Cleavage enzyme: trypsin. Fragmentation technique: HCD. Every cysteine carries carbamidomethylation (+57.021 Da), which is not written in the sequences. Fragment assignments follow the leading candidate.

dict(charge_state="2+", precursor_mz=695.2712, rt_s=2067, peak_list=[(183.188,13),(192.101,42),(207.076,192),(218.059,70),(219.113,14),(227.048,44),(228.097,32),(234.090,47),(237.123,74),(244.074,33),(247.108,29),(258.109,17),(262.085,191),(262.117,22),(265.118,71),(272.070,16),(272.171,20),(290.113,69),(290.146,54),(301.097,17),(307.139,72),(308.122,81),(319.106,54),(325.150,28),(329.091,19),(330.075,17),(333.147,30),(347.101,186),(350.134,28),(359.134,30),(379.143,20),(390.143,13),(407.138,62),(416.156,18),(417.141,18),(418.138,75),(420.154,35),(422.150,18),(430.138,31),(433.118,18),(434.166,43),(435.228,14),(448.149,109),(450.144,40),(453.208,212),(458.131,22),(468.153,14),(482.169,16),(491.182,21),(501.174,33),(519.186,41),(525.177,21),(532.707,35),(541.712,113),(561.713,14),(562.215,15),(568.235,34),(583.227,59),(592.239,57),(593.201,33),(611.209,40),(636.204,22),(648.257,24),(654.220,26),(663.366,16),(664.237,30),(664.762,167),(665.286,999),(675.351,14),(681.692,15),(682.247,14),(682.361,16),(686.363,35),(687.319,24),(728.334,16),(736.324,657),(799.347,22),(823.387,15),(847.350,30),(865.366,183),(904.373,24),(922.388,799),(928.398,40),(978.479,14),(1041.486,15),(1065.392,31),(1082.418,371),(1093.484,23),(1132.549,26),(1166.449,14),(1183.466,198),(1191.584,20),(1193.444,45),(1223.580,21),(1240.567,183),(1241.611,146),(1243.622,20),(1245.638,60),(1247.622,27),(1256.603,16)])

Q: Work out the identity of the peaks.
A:
ion	m/z
y2	290.146
y3	453.208
y4	568.235
y5	665.286
y5 2+	333.147
y6	736.324
y7	865.366
y8	922.388
y9	1082.418
y9 2+	541.712
y10	1183.466
y10 2+	592.239
b1	207.076
b2	308.122
b3	468.153
b4	525.177
b5	654.220
y5-NH3	648.257
y7-H2O	847.350
y8-H2O	904.373
y9-NH3	1065.392
y9-H2O 2+	532.707
y10-NH3	1166.449
y10-H2O 2+	583.227
b2-H2O	290.113
b3-H2O	450.144
b5-H2O	636.204
internal CG	218.059
internal TC-CO	234.090
internal TC-H2O	244.074
internal GEA	258.109
internal TC	262.085
internal TCG-H2O	301.097
internal TCG	319.106
internal CGE-H2O	329.091
internal CGE	347.101
internal CGEA	418.138
internal TCGE	448.149

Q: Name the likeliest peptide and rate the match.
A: [Carbamyl]-YTCGEAPDYDR [0.99]

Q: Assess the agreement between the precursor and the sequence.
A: The calculated m/z equals 695.2724; accordingly, the error equals -1.8 ppm.